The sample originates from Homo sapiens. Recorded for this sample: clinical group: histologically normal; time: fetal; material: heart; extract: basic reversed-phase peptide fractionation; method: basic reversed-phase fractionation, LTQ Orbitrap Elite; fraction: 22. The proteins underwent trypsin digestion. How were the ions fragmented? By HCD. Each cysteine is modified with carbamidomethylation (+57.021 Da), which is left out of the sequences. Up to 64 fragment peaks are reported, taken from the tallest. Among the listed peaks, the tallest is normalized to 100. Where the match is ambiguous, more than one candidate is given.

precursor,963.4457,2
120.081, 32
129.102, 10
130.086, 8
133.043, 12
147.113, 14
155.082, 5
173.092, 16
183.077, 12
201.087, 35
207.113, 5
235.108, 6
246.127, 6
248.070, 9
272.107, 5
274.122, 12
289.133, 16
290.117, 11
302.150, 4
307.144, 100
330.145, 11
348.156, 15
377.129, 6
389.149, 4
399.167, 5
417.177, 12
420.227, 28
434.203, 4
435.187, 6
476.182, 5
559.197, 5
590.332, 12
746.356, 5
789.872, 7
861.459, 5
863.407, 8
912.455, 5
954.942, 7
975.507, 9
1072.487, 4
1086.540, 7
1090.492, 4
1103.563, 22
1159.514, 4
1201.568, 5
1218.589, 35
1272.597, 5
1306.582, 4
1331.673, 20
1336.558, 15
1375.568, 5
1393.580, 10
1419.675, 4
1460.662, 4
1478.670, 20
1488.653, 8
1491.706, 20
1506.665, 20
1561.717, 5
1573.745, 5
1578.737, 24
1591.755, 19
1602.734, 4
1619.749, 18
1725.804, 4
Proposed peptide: EAFSCIDQNRDGIICK
Chance of being right: 0.99
Lower-ranked matches: none
Mods: only the fixed ones
Formula: C79H128N24O28S2
Explained intensity: 91%
Source protein: Myosin regulatory light chain 2, atrial isoform (MYL7, Q01449)
Protein positions: 39-54
Taxon: Homo sapiens
Observed mass: 1924.877 Da
Residues whose order the peaks leave open: E1-A2, R10-D11
Assignments:
120.081, 32 = F immonium
129.102, 10 = y1-H2O
130.086, 8 = y1-NH3
133.043, 12 = C(cam) immonium
147.113, 14 = y1
155.082, 5 = n/a
173.092, 16 = a2
183.077, 12 = b2-H2O
201.087, 35 = b2
207.113, 5 = int. FS-CO
235.108, 6 = int. FS
246.127, 6 = int. CI-CO
248.070, 9 = int. SC
272.107, 5 = n/a
274.122, 12 = int. CI
289.133, 16 = y2-H2O
290.117, 11 = y2-NH3
302.150, 4 = n/a
307.144, 100 = y2
330.145, 11 = b3-H2O
348.156, 15 = b3
377.129, 6 = n/a
389.149, 4 = int. CID
399.167, 5 = n/a
417.177, 12 = b4-H2O
420.227, 28 = y3
434.203, 4 = n/a
435.187, 6 = b4
476.182, 5 = int. SCID
559.197, 5 = n/a
590.332, 12 = y5
746.356, 5 = y12++
789.872, 7 = y13++
861.459, 5 = y7
863.407, 8 = y14++
912.455, 5 = n/a
954.942, 7 = p-NH3++
975.507, 9 = y8
1072.487, 4 = n/a
1086.540, 7 = y9-NH3
1090.492, 4 = n/a
1103.563, 22 = y9
1159.514, 4 = n/a
1201.568, 5 = y10-NH3
1218.589, 35 = y10
1272.597, 5 = n/a
1306.582, 4 = n/a
1331.673, 20 = y11
1336.558, 15 = b11
1375.568, 5 = b12-H2O
1393.580, 10 = b12
1419.675, 4 = n/a
1460.662, 4 = n/a
1478.670, 20 = a13
1488.653, 8 = b13-H2O
1491.706, 20 = y12
1506.665, 20 = b13
1561.717, 5 = y13-NH3
1573.745, 5 = n/a
1578.737, 24 = y13
1591.755, 19 = a14
1602.734, 4 = b14-NH3
1619.749, 18 = b14
1725.804, 4 = y14